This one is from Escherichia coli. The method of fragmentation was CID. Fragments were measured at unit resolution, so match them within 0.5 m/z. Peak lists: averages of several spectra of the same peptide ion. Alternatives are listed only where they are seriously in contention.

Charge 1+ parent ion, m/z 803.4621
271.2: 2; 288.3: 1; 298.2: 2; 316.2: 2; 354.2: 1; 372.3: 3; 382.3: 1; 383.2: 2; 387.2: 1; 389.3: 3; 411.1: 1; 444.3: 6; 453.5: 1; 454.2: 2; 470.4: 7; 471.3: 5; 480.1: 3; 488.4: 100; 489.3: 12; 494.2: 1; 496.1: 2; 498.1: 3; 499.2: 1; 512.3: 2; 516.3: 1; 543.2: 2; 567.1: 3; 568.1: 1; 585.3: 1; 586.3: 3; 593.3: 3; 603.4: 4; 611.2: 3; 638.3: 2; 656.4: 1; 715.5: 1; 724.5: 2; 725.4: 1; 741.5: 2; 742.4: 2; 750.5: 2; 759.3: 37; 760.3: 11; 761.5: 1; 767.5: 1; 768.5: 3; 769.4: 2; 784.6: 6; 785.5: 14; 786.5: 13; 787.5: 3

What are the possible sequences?
1. TVDVTIR (99%)

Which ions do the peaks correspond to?
y4 or a5 488.4, precursor-H2O 785.5